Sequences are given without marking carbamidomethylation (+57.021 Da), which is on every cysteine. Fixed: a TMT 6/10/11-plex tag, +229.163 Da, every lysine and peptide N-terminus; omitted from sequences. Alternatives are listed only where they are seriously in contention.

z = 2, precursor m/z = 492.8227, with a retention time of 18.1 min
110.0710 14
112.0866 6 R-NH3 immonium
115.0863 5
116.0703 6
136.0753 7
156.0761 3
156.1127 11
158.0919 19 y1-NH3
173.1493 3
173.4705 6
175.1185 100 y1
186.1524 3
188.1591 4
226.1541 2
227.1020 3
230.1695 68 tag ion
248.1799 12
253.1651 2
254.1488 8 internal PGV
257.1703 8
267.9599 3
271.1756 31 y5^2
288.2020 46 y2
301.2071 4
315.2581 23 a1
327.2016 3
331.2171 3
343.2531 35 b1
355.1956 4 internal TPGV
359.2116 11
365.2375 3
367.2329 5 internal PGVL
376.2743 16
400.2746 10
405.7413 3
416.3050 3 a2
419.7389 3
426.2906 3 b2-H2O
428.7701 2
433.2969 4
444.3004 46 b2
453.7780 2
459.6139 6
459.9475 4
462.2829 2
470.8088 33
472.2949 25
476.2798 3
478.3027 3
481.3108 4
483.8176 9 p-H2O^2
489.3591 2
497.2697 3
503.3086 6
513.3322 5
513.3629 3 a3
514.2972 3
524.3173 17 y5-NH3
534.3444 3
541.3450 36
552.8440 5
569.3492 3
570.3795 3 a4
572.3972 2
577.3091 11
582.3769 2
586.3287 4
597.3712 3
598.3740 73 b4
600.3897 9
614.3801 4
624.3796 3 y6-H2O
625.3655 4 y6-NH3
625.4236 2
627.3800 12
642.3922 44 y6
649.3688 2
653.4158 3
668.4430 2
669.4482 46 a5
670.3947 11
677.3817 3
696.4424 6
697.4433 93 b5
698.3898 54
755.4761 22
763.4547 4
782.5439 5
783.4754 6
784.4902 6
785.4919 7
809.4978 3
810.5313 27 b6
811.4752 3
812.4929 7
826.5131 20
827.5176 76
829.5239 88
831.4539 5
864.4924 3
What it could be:
  ITPGVLR (98%)
Formula: C42[13C]4H82N11[15N]O11; Theoretical neutral mass: 983.6331 Da; Mass error: -2.2 ppm; Matched intensity: 51%; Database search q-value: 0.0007; Measured neutral mass: 983.631 Da; Order not fixed by the main ion series: P3-G4

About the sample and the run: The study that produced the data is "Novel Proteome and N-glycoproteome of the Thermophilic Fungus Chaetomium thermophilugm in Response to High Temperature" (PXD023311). The sample analysed here came from Thermochaetoides thermophila. Conditions of this sample: strain: CGMCC 3.17990; material: mycelium; medium: CCM medium; time: 3 days growth; temperature: 30, 50 and 55 °C mixed in one TMT set; fraction: 11. The digest was prepared with trypsin. Instrument: Q Exactive Plus, HCD.